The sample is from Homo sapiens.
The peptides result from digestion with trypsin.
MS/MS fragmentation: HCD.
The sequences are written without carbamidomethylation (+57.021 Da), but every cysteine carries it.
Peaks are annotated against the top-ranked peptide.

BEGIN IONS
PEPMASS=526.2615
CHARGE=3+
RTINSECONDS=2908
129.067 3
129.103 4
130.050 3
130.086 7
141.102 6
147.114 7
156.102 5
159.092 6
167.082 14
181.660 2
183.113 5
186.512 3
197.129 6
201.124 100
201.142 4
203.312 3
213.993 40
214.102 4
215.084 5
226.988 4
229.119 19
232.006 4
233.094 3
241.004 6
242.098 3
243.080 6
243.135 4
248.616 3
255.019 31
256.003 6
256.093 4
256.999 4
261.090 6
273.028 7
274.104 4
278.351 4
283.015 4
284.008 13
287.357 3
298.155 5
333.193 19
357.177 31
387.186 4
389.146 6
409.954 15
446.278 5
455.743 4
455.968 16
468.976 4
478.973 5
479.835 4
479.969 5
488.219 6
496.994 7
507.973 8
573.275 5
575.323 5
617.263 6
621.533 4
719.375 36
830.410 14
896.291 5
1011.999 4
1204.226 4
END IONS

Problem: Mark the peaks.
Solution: y1 +K 147.114 | y2 +W 333.193 | y3 +L 446.278 | y4 +E 575.323 | y6 +GS 719.375 | b2 +DI 229.119 | b3 +Q 357.177 | b4 +M 488.219 | b5 +E 617.263 | y1-18 129.103 | y1-17 130.086 | y7-17 830.410 | a2 201.124 | int. ME-18 243.080 | int. EL 243.135 | int. GSE-18 256.093 | int. ME 261.090 | int. GSE 274.104 | int. GSEL 387.186 | immonium W 159.092

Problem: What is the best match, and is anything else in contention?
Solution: DIQMELQGSELWK [0.99]